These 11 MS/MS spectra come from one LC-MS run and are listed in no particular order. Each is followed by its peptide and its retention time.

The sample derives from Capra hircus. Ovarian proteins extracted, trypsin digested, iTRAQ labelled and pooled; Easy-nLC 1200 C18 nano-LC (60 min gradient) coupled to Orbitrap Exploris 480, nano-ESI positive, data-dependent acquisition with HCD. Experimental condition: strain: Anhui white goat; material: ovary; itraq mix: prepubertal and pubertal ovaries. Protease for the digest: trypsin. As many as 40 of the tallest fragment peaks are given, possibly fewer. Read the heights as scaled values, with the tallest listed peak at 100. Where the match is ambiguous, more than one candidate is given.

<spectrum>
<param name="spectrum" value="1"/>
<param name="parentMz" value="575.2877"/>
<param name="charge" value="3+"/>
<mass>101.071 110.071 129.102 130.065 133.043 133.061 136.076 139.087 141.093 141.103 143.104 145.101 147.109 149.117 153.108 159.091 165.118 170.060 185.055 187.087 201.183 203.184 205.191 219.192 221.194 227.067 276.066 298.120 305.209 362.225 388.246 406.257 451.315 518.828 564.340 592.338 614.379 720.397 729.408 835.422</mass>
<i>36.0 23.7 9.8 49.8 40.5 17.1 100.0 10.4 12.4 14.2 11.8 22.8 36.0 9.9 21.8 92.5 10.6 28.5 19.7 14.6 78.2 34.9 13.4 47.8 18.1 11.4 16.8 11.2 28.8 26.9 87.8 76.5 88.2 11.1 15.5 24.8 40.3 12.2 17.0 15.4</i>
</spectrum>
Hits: {"[iTRAQ8plex]-TWQDC[Carbamidomethyl]DYK[iTRAQ8plex]": "99%"}
Annotation: 101.071 (imm(Q)), 133.043 (imm(C(cam))), 136.076 (imm(Y)), 159.091 (imm(W)), 305.209 (cleaved tag), 406.257 (b1), 451.315 (y1), 564.340 (a2), 592.338 (b2), 614.379 (y2), 720.397 (b3), 729.408 (y3), 835.422 (b4)
Recorded at 31.5 min

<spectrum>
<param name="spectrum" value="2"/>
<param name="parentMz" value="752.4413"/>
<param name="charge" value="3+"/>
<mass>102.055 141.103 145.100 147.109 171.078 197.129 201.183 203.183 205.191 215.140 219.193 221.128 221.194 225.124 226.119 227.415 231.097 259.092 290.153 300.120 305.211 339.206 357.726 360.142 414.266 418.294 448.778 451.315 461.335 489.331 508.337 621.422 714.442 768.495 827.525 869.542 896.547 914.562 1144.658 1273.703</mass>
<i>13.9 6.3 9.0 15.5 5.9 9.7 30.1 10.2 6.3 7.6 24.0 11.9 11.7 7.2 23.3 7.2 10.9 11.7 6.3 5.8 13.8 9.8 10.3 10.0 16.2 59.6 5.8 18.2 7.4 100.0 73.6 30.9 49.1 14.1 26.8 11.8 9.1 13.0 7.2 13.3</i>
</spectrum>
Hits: {"[iTRAQ8plex]-LAPQLSTEELTFLGK[iTRAQ8plex]": "99%"}
Annotation: 102.055 (imm(E)), 197.129 (int LT-H2O), 215.140 (int LT), 226.119 (int PQ), 231.097 (int TE), 259.092 (int EE), 305.211 (cleaved tag), 418.294 (b1), 451.315 (y1), 461.335 (a2), 489.331 (b2), 508.337 (y2), 621.422 (y3), 714.442 (b4), 768.495 (y4), 827.525 (b5), 869.542 (y5), 896.547 (b6-H2O), 914.562 (b6), 1144.658 (b8), 1273.703 (b9)
Recorded at 55.2 min

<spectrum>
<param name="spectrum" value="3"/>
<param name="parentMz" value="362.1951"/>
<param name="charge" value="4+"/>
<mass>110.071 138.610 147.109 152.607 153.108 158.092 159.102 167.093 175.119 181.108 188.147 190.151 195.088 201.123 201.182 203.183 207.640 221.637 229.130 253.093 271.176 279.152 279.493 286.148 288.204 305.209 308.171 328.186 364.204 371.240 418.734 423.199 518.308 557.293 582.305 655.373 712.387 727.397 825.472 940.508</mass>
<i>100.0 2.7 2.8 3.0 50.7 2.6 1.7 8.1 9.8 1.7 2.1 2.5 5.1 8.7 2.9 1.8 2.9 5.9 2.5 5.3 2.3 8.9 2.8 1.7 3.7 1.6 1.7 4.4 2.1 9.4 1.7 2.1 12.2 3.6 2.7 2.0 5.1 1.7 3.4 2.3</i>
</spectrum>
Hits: {"[iTRAQ8plex]-HDLGHFM[Oxidation]LR": "99%"}
Annotation: 110.071 (imm(H)), 158.092 (y1-NH3), 167.093 (int GH-CO), 175.119 (y1), 195.088 (int GH), 221.637 (b1^2), 271.176 (y2-NH3), 279.152 (b2^2), 288.204 (y2), 305.209 (cleaved tag), 308.171 (int LGH), 364.204 (b4^2), 371.240 (y3-CH4SO), 423.199 (int DLGH), 518.308 (y4-CH4SO), 557.293 (b2), 582.305 (y4), 712.387 (y6-CH4SO), 727.397 (b4), 825.472 (y7-CH4SO)
Recorded at 30.3 min

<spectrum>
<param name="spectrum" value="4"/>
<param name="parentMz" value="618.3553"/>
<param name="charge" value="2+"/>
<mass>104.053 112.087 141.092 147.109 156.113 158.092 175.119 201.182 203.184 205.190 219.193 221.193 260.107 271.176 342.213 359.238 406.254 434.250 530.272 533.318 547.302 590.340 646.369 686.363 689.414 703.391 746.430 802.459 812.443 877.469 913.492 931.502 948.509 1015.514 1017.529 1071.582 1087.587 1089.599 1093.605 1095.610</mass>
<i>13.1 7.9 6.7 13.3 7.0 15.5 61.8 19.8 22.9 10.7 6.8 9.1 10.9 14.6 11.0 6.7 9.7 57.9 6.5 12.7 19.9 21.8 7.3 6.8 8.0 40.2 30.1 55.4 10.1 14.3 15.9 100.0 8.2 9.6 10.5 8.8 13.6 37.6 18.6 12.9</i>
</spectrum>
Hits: {"[iTRAQ8plex]-EVGVGMALR": "99%"}
Annotation: 104.053 (imm(M)), 112.087 (imm(R-NH3)), 158.092 (y1-NH3), 175.119 (y1), 260.107 (int GMA), 271.176 (y2-NH3), 342.213 (y3-NH3), 359.238 (y3), 406.254 (a1), 434.250 (b1), 530.272 (y5-NH3), 533.318 (b2), 547.302 (y5), 590.340 (b3), 646.369 (y6), 686.363 (y7-NH3), 689.414 (b4), 703.391 (y7), 746.430 (b5), 802.459 (y8), 877.469 (b6), 948.509 (b7)
Recorded at 37.9 min

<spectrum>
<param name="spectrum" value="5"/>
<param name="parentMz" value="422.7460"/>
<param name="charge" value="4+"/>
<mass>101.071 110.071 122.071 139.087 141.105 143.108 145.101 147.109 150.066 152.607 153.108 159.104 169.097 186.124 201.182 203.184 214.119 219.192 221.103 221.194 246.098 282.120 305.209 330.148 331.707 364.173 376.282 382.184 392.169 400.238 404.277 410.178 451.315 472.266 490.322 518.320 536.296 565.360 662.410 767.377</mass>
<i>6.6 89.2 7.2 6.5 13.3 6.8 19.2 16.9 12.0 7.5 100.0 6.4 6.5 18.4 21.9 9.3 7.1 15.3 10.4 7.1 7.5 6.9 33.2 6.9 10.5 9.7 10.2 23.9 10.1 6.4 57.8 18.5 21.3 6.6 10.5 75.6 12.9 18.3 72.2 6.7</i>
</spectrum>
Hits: {"[iTRAQ8plex]-VNVGAGSHPNK[iTRAQ8plex]": "99%"}
Annotation: 110.071 (imm(H)), 186.124 (int NV-CO), 214.119 (int NV), 282.120 (int GSH), 305.209 (cleaved tag), 331.707 (y3^2), 376.282 (a1), 400.238 (y4^2), 404.277 (b1), 451.315 (y1), 472.266 (y6^2), 490.322 (a2), 518.320 (b2), 536.296 (y8^2), 565.360 (y2), 662.410 (y3)
Recorded at 23.2 min

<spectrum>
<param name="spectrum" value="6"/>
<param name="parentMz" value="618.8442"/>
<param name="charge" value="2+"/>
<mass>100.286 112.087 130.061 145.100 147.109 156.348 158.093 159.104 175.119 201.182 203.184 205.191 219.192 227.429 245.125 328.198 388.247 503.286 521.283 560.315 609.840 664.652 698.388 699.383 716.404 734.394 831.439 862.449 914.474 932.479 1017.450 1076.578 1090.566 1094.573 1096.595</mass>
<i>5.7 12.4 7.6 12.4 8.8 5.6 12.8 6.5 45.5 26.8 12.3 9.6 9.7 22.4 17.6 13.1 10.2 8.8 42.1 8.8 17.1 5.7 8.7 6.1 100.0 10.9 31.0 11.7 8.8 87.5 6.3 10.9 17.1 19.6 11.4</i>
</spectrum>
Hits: {"[iTRAQ8plex]-TDVGGAGLSR": "99%"}
Annotation: 112.087 (imm(R-NH3)), 158.093 (y1-NH3), 175.119 (y1), 245.125 (y2-NH3), 503.286 (y5), 521.283 (b2), 560.315 (y6), 609.840 (precursor-H2O^2), 698.388 (y8-H2O), 699.383 (y8-NH3), 716.404 (y8), 734.394 (b5), 831.439 (y9), 862.449 (b7)
Recorded at 25.5 min

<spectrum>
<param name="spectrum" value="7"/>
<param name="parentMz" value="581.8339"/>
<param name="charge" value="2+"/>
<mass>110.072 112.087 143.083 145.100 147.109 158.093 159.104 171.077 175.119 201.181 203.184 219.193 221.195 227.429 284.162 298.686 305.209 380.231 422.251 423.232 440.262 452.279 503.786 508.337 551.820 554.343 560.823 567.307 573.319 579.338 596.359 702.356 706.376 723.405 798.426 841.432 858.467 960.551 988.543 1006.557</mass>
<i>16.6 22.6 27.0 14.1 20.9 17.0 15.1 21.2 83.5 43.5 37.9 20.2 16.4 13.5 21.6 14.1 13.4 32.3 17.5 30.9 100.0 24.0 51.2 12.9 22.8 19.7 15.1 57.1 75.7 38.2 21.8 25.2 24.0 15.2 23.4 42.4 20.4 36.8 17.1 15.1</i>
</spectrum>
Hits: {"[iTRAQ8plex]-FDRPPAR": "90%"}
Annotation: 112.087 (imm(R-NH3)), 158.093 (y1-NH3), 175.119 (y1), 298.686 (y5^2), 305.209 (cleaved tag), 422.251 (y4-H2O), 423.232 (y4-NH3), 440.262 (y4), 452.279 (b1), 567.307 (b2), 573.319 (precursor-NH3^2), 579.338 (y5-NH3), 596.359 (y5), 706.376 (b3-NH3), 723.405 (b3), 960.551 (a6), 988.543 (b6)
Recorded at 22.6 min

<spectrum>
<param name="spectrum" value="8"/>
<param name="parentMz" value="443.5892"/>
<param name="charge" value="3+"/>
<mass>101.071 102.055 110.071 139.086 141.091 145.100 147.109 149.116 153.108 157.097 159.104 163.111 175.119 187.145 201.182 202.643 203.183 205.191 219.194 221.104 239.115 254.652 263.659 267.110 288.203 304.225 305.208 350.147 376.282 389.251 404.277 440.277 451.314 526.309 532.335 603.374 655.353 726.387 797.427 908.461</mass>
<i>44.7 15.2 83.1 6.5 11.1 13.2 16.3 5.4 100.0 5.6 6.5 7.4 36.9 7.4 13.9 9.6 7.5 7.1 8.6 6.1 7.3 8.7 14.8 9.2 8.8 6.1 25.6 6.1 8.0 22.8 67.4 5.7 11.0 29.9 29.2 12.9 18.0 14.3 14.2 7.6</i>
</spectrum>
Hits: {"[iTRAQ8plex]-VQAAEHTLR": "99%"}
Annotation: 101.071 (imm(Q)), 102.055 (imm(E)), 110.071 (imm(H)), 175.119 (y1), 221.104 (int HT-H2O), 239.115 (int HT), 254.652 (y4-H2O^2), 263.659 (y4^2), 267.110 (int EH), 288.203 (y2), 376.282 (a1), 389.251 (y3), 404.277 (b1), 526.309 (y4), 532.335 (b2), 603.374 (b3), 655.353 (y5), 726.387 (y6), 797.427 (y7), 908.461 (y8-NH3)
Recorded at 28.2 min

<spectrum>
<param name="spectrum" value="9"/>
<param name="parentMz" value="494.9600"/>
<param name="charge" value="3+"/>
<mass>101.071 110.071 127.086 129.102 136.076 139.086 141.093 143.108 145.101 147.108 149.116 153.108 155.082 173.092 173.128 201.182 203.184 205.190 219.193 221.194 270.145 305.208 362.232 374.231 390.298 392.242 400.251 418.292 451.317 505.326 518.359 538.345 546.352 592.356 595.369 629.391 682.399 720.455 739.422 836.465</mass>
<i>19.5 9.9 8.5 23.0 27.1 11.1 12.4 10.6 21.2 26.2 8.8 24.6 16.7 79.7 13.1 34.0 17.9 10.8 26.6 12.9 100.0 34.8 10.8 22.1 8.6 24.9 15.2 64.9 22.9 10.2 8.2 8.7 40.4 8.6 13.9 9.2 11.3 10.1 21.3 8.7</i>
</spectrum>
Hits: {"[iTRAQ8plex]-LQTPGSGSK[iTRAQ8plex]": "99%"}
Annotation: 101.071 (imm(Q)), 305.208 (cleaved tag), 390.298 (a1), 418.292 (b1), 451.317 (y1), 518.359 (a2), 538.345 (y2), 546.352 (b2), 595.369 (y3), 629.391 (b3-H2O), 682.399 (y4), 739.422 (y5), 836.465 (y6)
Recorded at 26.9 min

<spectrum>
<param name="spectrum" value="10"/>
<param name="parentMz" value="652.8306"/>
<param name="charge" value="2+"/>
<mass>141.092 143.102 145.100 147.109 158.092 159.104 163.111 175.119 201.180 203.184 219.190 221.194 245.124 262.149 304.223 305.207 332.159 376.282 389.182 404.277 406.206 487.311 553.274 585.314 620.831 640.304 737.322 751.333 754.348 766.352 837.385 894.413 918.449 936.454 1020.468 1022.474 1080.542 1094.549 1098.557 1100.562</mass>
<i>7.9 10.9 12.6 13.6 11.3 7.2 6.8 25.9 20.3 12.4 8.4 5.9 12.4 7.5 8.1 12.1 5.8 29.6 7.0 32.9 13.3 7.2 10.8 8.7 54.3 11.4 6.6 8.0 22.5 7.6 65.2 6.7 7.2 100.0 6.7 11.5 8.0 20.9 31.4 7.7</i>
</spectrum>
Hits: {"[iTRAQ8plex]-VM[Oxidation]NSFGSSR": "99%"}
Annotation: 158.092 (y1-NH3), 175.119 (y1), 245.124 (y2-NH3), 262.149 (y2), 332.159 (y3-NH3), 376.282 (a1), 389.182 (y4-NH3), 404.277 (b1), 406.206 (y4), 553.274 (y5), 620.831 (precursor-CH4SO^2), 640.304 (y6), 737.322 (y7-NH3), 754.348 (y7), 837.385 (y8-CH4SO)
Recorded at 25.4 min

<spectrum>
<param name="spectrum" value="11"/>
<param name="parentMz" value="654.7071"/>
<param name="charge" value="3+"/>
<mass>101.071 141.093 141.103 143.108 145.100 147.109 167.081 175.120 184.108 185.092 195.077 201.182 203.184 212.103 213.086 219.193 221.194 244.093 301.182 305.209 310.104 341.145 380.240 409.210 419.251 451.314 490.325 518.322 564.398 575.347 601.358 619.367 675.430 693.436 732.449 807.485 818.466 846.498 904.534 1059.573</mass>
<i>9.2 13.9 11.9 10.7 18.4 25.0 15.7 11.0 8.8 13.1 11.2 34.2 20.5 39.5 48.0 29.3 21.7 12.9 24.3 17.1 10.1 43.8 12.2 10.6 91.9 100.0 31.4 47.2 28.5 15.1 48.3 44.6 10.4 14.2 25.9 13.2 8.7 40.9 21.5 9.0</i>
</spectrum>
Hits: {"[iTRAQ8plex]-NVTLNPDPNEIK[iTRAQ8plex]": "99%"}
Annotation: 184.108 (int NP-CO), 185.092 (int PD-CO), 212.103 (int NP), 213.086 (int PD), 244.093 (int NE), 305.209 (cleaved tag), 341.145 (int PNE), 419.251 (b1), 451.314 (y1), 490.325 (a2), 518.322 (b2), 564.398 (y2), 601.358 (b3-H2O), 619.367 (b3), 675.430 (y3-H2O), 693.436 (y3), 732.449 (b4), 807.485 (y4), 846.498 (b5), 904.534 (y5)
Recorded at 37.3 min